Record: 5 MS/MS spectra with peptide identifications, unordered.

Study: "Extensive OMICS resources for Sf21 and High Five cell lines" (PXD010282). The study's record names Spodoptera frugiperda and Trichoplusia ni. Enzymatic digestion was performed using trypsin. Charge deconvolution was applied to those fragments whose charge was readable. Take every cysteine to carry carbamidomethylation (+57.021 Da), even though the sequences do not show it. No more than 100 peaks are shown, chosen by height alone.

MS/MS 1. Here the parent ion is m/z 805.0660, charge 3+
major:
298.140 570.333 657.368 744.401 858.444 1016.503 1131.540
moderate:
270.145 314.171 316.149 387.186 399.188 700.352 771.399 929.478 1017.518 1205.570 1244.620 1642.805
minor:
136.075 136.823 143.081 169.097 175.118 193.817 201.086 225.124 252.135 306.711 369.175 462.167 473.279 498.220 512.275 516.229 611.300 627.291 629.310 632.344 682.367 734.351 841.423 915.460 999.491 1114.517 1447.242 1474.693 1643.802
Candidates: {"DSLAELAAPATELDSANSSPGLQR": "secure"}
Modifications: none
Formula: C100H165N29O40
Precursor mass error: -0.3 ppm
Protein match: Protein EFR3 homolog cmp44E isoform X1 (LOC113493743, A0A7E5VGU1)
Residues: 710-733
Measured neutral mass: 2412.176 Da
Annotated peaks: {"143.081": "int(AA)", "169.097": "int(AP)", "175.118": "y1", "201.086": "int(AE)", "252.135": "int(PAT-H2O)", "270.145": "int(PAT)", "298.140": "b3-H2O", "314.171": "int(LAE)", "316.149": "b3", "369.175": "b4-H2O", "387.186": "b4", "399.188": "int(PATE)", "473.279": "y4", "498.220": "b5-H2O", "516.229": "b5", "570.333": "y5", "611.300": "b6-H2O", "629.310": "b6", "657.368": "y6", "700.352": "b7", "744.401": "y7", "771.399": "b8", "841.423": "y8-NH3", "858.444": "y8", "929.478": "y9", "999.491": "y10-NH3", "1016.503": "y10", "1114.517": "y11-NH3", "1131.540": "y11", "1244.620": "y12", "1474.693": "y14", "1642.805": "y16", "1643.802": "y16 iso1"}

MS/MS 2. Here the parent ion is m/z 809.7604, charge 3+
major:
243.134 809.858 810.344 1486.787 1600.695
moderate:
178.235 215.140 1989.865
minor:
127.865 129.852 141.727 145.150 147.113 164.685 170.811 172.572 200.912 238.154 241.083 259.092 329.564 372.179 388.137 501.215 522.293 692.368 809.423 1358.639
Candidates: {"IEEEIEVVPATATSHSLVFLDK": "probable"}
Modifications: none
Formula: C109H175N25O37
Precursor mass error: +0.5 ppm
Measured neutral mass: 2426.259 Da
Annotated peaks: {"147.113": "y1", "215.140": "a2", "241.083": "int(EE-H2O)", "243.134": "b2", "259.092": "int(EE)", "372.179": "b3", "388.137": "int(EEE)", "501.215": "b4", "522.293": "y4", "1486.787": "y14"}

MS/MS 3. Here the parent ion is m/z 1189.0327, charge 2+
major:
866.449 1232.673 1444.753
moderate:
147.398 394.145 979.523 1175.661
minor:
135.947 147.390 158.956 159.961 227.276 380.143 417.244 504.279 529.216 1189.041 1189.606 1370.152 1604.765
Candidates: {"MFDYTDCPDGPVLPGAHSIER": "probable"}
Modifications: only the fixed ones
Formula: C103H153N27O34S2
Precursor mass error: -0.3 ppm
Measured neutral mass: 2376.051 Da
Annotated peaks: {"380.143": "int(DYT)", "394.145": "b3", "417.244": "y3", "504.279": "y4", "866.449": "y8", "979.523": "y9", "1175.661": "y11", "1232.673": "y12", "1444.753": "y14", "1604.765": "y15"}

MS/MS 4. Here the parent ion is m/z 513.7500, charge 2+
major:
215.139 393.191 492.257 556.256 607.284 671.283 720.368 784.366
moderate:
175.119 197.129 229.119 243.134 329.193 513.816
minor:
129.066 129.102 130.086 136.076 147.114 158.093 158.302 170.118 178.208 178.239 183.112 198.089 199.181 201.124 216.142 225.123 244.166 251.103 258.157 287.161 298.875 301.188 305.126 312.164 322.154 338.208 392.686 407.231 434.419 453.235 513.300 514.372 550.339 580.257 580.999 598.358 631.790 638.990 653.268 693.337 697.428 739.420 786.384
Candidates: {"EILDYAM[Oxidation]R": "secure"}
Modifications: oxidation on M7
Formula: C44H71N11O15S
Precursor mass error: +0.3 ppm
Measured neutral mass: 1025.485 Da
Annotated peaks: {"136.076": "Imm-Y", "158.093": "y1-NH3", "175.119": "y1", "201.124": "int(LD-CO)", "215.139": "a2", "216.142": "a2 iso1", "225.123": "b2-H2O", "229.119": "int(LD)", "243.134": "b2", "258.157": "y2-CH4SO", "305.126": "y2-NH3", "322.154": "y2", "329.193": "y3-CH4SO", "338.208": "b3-H2O", "392.686": "y6 2+", "393.191": "y3", "453.235": "b4-H2O", "492.257": "y4-CH4SO", "556.256": "y4", "607.284": "y5-CH4SO", "653.268": "y5-H2O", "671.283": "y5", "720.368": "y6-CH4SO", "784.366": "y6"}

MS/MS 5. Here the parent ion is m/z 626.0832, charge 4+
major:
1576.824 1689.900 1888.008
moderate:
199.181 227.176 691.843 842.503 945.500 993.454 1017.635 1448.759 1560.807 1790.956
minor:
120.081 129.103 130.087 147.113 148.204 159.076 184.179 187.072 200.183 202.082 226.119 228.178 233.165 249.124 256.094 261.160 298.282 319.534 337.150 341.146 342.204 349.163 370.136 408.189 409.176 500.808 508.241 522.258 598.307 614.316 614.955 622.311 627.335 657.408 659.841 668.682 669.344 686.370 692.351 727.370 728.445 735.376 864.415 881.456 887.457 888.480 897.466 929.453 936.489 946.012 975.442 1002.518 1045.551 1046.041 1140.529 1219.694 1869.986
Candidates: {"LLDASNPTLQNDSDLRQRAFVK": "probable"}
Modifications: none
Formula: C107H177N33O36
Precursor mass error: +0.1 ppm
Measured neutral mass: 2500.304 Da
Annotated peaks: {"120.081": "Imm-F", "129.103": "y1-H2O", "130.087": "y1-NH3", "147.113": "y1", "159.076": "int(AS)", "187.072": "int(DA)", "199.181": "a2", "200.183": "a2 iso1", "202.082": "int(SN)", "227.176": "b2", "228.178": "b2 iso1", "342.204": "b3", "500.808": "y8-NH3 2+", "614.316": "b6", "1017.635": "y8", "1219.694": "y10", "1448.759": "y12", "1576.824": "y13", "1689.900": "y14", "1790.956": "y15", "1869.986": "y16-H2O", "1888.008": "y16"}